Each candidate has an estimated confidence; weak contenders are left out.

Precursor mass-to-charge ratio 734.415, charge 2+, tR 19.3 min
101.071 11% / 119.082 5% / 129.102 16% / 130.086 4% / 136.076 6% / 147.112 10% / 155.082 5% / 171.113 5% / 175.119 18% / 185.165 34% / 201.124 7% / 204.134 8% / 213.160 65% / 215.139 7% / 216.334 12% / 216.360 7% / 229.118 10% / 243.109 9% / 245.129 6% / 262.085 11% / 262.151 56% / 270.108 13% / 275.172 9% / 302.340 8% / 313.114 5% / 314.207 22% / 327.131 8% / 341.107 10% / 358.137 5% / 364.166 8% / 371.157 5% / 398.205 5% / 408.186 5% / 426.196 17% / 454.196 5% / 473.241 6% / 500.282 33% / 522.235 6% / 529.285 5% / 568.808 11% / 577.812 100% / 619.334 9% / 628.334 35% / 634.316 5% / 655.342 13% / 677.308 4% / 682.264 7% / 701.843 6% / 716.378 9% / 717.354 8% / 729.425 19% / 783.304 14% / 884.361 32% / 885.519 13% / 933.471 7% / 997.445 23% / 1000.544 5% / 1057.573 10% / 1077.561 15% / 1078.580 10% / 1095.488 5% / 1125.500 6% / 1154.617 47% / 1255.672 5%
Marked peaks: 101.071 (imm(Q)), 129.102 (y1-H2O), 130.086 (y1-NH3), 147.112 (y1), 155.082 (PG internal), 185.165 (a2), 201.124 (VT internal), 204.134 (y2), 213.160 (b2), 215.139 (IT internal), 270.108 (PGD internal), 275.172 (y3), 314.207 (b3), 327.131 (PGDG internal), 371.157 (TPGD internal), 426.196 (PGDGV internal), 500.282 (y5), 529.285 (y11²⁺), 568.808 (y12-H2O²⁺), 577.812 (y12²⁺), 619.334 (y13-H2O²⁺), 628.334 (y13²⁺), 729.425 (y7), 885.519 (y9), 1000.544 (y10), 1057.573 (y11), 1154.617 (y12), 1255.672 (y13)
Candidates:
1. VITPGDGVTKPQAGK (low)
2. VLTPGDGVTKPQAGK (low)
The sequence fits with Ile and with Leu.
Precursor neutral mass: 1466.815 Da

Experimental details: The biological source of the sample is Giardia duodenalis assemblage B. Recorded for this sample: strain: WBC6; material: trophozoites; genotype: wild type (untransfected); medium: modified TYI-S-33. The proteins underwent trypsin digestion. For these measurements the instrument was Q Exactive HF and fragmentation was done by HCD.